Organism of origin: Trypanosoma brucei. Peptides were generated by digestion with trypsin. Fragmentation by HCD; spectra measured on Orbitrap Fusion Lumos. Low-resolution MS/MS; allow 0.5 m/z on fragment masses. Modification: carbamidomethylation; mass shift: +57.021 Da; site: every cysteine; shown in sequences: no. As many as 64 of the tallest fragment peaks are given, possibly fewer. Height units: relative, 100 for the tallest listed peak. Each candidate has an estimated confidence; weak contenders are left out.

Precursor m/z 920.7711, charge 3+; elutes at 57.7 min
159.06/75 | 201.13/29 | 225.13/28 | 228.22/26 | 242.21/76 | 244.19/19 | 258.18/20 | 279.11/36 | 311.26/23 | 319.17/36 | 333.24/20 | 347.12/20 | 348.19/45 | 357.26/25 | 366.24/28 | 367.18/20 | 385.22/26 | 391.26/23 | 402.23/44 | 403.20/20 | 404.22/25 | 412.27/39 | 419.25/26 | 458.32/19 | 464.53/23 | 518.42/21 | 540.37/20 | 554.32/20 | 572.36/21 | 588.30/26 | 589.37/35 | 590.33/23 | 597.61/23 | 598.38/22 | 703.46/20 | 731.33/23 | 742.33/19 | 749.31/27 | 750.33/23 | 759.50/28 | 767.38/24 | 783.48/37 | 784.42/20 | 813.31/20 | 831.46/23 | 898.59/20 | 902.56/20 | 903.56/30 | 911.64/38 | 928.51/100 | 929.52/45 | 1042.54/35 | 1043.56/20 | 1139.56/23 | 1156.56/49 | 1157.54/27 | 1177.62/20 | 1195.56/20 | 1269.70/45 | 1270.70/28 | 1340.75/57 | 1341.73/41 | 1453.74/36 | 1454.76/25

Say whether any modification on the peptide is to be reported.
The answer is no.

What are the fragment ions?
y3+ +HQK (412.27), y4+ +Q (540.37), y6+ +CM (831.46), y7+ +P (928.51), y8+ +N (1042.54), y9+ +N (1156.56), y10+ +L (1269.70), y11+ +A (1340.75), y12+ +L (1453.74), b2+ +LQ (242.21), b3+ +C (402.23), b4+ +W (588.30), b6+ +GN (759.50), y2-NH3+ (258.18), y9-NH3+ (1139.56), b2-NH3+ (225.13), b3-NH3+ (385.22), b6-NH3+ (742.33), b10-NH3+ (1177.62), b7-NH3+ or y6-H2O+ (813.31), imm. W (159.06), y7+ M+1 (929.52), y8+ M+1 (1043.56), y9+ M+1 (1157.54), y10+ M+1 (1270.70), y11+ M+1 (1341.73), y12+ M+1 (1454.76)

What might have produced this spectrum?
LQCWGNASNYLLALNNPCMQHQK (0.99)

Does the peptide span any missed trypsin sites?
No site was missed.

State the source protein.
Uncharacterized protein (Tb07.27E10.630, Q57ZF7), residues 20 to 42.